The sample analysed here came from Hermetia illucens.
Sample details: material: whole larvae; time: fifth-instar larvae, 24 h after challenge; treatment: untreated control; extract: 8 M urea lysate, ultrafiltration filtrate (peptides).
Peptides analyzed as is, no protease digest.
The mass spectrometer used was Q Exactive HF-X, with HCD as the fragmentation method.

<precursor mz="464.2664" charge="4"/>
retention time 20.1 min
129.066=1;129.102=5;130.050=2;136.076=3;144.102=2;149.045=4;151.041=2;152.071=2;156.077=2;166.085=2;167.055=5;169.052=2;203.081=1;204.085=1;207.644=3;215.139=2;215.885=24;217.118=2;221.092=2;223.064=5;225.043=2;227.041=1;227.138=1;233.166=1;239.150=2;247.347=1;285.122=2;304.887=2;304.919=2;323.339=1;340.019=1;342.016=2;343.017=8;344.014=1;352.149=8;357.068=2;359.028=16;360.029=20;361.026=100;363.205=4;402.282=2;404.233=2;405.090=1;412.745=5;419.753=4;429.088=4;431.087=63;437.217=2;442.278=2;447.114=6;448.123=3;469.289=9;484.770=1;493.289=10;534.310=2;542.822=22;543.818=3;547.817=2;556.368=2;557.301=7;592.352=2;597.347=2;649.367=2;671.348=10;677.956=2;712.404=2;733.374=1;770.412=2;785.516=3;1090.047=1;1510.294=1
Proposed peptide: VRSVDNVFLHREKRV
Estimated confidence: 0.99
Modified residues: none; Elemental formula: C81H136N28O22; Calculated mass: 1853.0384 Da; Matched intensity: 16%; Bond coverage: 7 of 14; From protein: Uncharacterized protein (HERILL_LOCUS3966, A0A7R8UHT7); Position in protein: 497-511; Organism: Hermetia illucens
Peak labels:
y3: 402.282
y6++: 412.745
y7++: 469.289
y8++: 542.822
y9++: 592.352
y10++: 649.367
b4: 442.278
b5: 557.301
b6: 671.348
b7: 770.412
y6-NH3++: 404.233
y8-NH3++: 534.310
b2-NH3: 239.150